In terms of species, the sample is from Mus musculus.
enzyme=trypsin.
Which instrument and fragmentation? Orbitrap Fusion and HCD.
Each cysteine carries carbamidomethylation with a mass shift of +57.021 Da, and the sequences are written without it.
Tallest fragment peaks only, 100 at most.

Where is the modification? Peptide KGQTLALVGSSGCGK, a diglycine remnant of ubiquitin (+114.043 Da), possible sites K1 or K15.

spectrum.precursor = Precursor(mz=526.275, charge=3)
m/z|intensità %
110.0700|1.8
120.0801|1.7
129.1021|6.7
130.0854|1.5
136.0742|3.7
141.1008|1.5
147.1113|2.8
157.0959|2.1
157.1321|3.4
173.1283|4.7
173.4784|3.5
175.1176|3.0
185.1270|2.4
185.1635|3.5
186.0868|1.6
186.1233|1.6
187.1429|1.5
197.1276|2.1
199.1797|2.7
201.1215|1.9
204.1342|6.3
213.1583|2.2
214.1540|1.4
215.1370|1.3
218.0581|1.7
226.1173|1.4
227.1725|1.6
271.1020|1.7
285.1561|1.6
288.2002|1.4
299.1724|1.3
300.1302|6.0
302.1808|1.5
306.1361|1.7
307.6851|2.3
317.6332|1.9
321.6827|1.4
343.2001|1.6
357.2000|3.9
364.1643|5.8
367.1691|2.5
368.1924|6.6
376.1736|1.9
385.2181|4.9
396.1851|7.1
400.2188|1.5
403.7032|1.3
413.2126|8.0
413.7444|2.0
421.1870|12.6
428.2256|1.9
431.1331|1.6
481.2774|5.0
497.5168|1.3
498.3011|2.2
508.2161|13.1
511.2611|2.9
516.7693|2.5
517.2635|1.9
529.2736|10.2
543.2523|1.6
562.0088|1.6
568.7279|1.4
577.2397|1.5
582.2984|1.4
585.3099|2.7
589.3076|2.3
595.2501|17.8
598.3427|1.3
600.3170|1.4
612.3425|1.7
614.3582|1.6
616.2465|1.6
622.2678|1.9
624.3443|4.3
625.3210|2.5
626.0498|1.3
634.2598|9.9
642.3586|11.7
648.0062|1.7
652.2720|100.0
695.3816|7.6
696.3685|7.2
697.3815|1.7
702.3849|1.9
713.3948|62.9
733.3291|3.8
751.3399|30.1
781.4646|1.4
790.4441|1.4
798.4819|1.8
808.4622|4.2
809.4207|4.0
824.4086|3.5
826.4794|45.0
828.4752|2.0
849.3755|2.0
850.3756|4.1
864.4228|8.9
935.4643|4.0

The site is K1, that is, K(+114.04)GQTLALVGSSGCGK. Ion(s) y7 at 652.2720, b6 at 713.3948 and b7 at 826.4794: match for K1, no match for K15.

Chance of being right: 0.99
Fragment assignments:
147.1113: y1
204.1342: y2
364.1643: y3
421.1870: y4
508.2161: y5
595.2501: y6
652.2720: y7
751.3399: y8
376.1736: y8++
864.4228: y9
935.4643: y10
428.2256: b3
529.2736: b4
642.3586: b5
321.6827: b5++
713.3948: b6
357.2000: b6++
826.4794: b7
413.7444: b7++
129.1021: y1-H2O
130.0854: y1-NH3
186.1233: y2-H2O
577.2397: y6-H2O
634.2598: y7-H2O
317.6332: y7-H2O++
733.3291: y8-H2O
367.1691: y8-H2O++
511.2611: b4-H2O
624.3443: b5-H2O
695.3816: b6-H2O
696.3685: b6-NH3
808.4622: b7-H2O
614.3582: a5
798.4819: a7
157.0959: internal VG
157.1321: internal LA-CO
185.1270: internal LA
185.1635: internal LV-CO
186.0868: internal GQ
187.1429: internal TL-CO
197.1276: internal TL-H2O
213.1583: internal LV
215.1370: internal TL
218.0581: internal GC
343.2001: internal QTL
400.2188: internal GQTL